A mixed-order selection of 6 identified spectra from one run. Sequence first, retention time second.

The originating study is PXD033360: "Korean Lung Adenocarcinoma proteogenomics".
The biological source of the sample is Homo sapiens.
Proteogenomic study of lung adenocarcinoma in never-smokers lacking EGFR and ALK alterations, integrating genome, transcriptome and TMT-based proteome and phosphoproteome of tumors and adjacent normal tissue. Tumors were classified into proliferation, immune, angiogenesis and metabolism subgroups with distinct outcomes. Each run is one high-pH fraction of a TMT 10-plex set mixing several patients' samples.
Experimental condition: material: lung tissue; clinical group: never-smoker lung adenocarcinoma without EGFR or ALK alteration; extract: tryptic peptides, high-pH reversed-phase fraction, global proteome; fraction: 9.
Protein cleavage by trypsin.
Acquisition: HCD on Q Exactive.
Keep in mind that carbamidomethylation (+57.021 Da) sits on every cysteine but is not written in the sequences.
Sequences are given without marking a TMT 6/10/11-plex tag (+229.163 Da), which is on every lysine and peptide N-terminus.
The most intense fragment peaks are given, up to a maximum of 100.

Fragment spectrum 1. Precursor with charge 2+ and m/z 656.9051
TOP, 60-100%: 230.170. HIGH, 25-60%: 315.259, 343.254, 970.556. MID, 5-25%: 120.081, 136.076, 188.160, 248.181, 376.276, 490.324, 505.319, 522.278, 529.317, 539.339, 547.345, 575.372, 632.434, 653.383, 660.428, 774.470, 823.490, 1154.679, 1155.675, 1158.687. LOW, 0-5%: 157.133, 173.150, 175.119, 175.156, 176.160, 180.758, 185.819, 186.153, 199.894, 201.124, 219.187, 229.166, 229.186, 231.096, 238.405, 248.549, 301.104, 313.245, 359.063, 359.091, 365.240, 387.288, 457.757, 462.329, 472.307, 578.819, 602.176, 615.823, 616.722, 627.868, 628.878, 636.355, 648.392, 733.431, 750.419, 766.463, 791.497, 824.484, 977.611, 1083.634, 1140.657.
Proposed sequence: IFGINKY, probability 85%
Annotated peaks: immonium F 120.08, immonium Y 136.08, whole tag 230.17, a1 315.26, b1 343.25, a2 462.33, b2-H2O 472.31, b2 490.32, y2 539.34, b3 547.35, a4 632.43, y3-NH3 636.36, precursor-NH3²⁺ 648.39, y3 653.38, b4 660.43, y4 766.46, b5 774.47, y5 823.49, y6 970.56
Recorded at 156.6 min

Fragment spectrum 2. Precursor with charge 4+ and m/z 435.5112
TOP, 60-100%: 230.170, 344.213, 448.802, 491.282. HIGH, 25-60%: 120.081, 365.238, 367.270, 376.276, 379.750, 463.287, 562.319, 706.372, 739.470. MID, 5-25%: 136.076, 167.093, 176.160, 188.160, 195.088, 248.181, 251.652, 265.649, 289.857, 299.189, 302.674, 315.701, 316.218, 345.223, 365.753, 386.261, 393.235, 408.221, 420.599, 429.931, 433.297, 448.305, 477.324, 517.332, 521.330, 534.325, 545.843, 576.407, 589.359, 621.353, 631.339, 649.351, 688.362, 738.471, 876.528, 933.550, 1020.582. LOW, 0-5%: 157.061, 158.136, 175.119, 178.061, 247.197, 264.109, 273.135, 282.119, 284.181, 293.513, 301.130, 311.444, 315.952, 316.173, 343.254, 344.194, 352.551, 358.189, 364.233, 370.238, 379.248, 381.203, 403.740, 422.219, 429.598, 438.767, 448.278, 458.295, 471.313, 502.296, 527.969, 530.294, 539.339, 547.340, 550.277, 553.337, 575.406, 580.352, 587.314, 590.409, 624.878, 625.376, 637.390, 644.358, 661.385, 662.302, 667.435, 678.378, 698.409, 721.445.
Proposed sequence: NFASGHYKK, probability 99%
Annotated peaks: immonium F 120.08, immonium Y 136.08, internal-GH-CO 167.09, internal-GH 195.09, whole tag 230.17, internal-SGH-H2O 264.11, internal-HY-CO 273.14, internal-SGH 282.12, internal-HY 301.13, a1 316.22, b1 344.21, y4³⁺ 345.22, y5³⁺ 364.23, y2²⁺ 367.27, y1 376.28, b6²⁺ 422.22, y3²⁺ 448.80, a2 463.29, b2 491.28, y4²⁺ 517.33, internal-YK 521.33, a3 534.33, y5²⁺ 545.84, b3 562.32, y6-H2O²⁺ 580.35, y6²⁺ 589.36, a4 621.35, y7²⁺ 624.88, y7²⁺ iso1 625.38, b4-H2O 631.34, b4 649.35, a5 678.38, b5-H2O 688.36, y8²⁺ 698.41, b5 706.37
Recorded at 93.0 min

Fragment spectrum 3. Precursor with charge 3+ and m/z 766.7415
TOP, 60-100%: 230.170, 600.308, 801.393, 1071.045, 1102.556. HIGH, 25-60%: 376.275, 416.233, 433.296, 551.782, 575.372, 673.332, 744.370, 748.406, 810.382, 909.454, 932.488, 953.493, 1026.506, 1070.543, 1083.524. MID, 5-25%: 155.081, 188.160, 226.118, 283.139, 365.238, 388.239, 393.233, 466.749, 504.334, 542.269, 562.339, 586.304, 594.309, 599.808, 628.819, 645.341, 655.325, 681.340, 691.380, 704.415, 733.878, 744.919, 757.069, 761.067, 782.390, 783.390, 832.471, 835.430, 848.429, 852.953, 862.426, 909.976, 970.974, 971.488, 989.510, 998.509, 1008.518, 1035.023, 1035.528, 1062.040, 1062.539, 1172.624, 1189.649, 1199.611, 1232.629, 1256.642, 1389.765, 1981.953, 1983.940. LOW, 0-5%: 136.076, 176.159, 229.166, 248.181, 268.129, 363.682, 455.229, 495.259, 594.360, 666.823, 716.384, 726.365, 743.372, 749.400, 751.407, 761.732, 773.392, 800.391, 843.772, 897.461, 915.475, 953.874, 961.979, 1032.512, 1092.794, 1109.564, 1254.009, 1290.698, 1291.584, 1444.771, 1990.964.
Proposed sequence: YSNSEVVTGSGRQEAQK, probability 99%
Annotated peaks: immonium Y 136.08, whole tag 230.17, a1 365.24, y1 376.28, b1 393.23, y2 504.33, y3 575.37, b3 594.31, b4 681.34, y4 704.42, b12²⁺ 733.88, y12²⁺ 744.92, precursor-NH3³⁺ 761.07, a5 782.39, b5 810.38, y5 832.47, y14²⁺ 852.95, b14²⁺ 862.43, b6 909.45, y15²⁺ 909.98, y16²⁺ 953.49, b16²⁺ 961.98, b7 1008.52, b8 1109.56, y9-NH3 1172.62, y9 1189.65, y10 1290.70, y11 1389.77
Recorded at 95.5 min

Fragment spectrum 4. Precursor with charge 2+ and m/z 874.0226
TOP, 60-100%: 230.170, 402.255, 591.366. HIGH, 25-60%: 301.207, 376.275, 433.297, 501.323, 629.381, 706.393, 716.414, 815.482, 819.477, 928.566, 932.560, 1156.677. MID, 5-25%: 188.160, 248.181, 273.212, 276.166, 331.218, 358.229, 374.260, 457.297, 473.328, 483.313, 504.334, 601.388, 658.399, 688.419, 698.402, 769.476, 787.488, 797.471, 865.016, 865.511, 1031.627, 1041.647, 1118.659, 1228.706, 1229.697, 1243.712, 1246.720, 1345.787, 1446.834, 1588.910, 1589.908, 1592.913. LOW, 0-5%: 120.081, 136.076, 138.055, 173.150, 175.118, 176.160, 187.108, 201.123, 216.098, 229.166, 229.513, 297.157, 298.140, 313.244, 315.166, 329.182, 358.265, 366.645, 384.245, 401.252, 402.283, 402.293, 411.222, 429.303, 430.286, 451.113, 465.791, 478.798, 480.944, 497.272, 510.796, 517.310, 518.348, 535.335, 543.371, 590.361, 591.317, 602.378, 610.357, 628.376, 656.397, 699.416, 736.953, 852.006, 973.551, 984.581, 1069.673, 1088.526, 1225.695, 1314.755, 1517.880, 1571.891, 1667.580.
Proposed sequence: ATVQSVLLDSAGK, probability 99%
Annotated peaks: internal-SV 187.11, internal-TV 201.12, internal-QS 216.10, whole tag 230.17, a1 273.21, internal-VQS-H2O 297.16, b1 301.21, internal-VQS 315.17, internal-TVQ 329.18, y1-H2O 358.27, a2 374.26, y1 376.28, b2-H2O 384.25, b2 402.26, y2 433.30, a3 473.33, b3-H2O 483.31, b3 501.32, y3 504.33, y4 591.37, a4 601.39, b4 629.38, a5 688.42, b5-H2O 698.40, y5 706.39, b5 716.41, a6 787.49, b6-H2O 797.47, b6 815.48, y6 819.48, precursor-H2O²⁺ 865.02, precursor-NH3²⁺ 865.51, b7 928.57, y7 932.56, y8 1031.63, b8 1041.65, y9 1118.66, b9 1156.68, b10-H2O 1225.70, y10-H2O 1228.71, y10-NH3 1229.70, b10 1243.71, y10 1246.72, b11 1314.76, y11 1345.79, y12 1446.83
Recorded at 154.0 min

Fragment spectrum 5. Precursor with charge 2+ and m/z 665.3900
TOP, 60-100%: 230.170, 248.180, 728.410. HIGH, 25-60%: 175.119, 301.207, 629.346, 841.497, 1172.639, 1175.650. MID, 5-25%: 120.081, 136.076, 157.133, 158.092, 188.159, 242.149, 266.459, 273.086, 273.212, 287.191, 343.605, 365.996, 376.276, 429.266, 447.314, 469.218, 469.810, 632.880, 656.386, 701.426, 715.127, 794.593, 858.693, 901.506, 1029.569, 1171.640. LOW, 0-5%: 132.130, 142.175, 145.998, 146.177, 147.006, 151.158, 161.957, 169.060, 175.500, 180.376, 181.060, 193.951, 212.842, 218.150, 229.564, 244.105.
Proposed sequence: AQAEVLQSVR, probability 98%
Annotated peaks: y1-NH3 158.09, y1 175.12, whole tag 230.17, a1 273.21, b1 301.21, b2 429.27, b4 629.35, precursor-H2O²⁺ 656.39, y6 701.43, b5 728.41, b6 841.50, y8 901.51, y9 1029.57
Recorded at 115.4 min

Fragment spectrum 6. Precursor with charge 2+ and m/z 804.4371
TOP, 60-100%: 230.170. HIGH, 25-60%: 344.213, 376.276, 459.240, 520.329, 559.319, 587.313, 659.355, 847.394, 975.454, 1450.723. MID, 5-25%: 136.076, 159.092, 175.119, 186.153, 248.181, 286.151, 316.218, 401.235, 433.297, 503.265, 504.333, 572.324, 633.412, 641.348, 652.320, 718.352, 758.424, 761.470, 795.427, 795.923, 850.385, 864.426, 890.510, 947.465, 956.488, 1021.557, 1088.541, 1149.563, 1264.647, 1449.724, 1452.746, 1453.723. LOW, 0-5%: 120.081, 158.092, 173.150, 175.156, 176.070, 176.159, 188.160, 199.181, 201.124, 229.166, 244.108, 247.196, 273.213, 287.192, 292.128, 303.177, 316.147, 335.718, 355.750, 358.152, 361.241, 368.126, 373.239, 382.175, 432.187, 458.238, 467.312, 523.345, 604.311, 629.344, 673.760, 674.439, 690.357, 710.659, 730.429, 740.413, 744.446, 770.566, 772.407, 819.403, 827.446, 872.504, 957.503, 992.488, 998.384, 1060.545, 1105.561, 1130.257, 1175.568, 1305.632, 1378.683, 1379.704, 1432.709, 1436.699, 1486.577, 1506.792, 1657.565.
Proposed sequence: NGWMEQISGK, probability 99%
Annotated peaks: immonium W 159.09, internal-IS 201.12, whole tag 230.17, internal-GW 244.11, a1 316.22, b1 344.21, a2 373.24, y1 376.28, b2 401.24, y2 433.30, y3 520.33, a3 559.32, b3 587.31, y4 633.41, a4 690.36, b4 718.35, y5-NH3 744.45, y5 761.47, precursor-H2O²⁺ 795.43, precursor-NH3²⁺ 795.92, a5 819.40, b5 847.39, y6-H2O 872.50, y6 890.51, a6 947.47, b6 975.45, y7 1021.56, a7 1060.55, b7 1088.54, b8 1175.57, y9 1264.65
Recorded at 148.3 min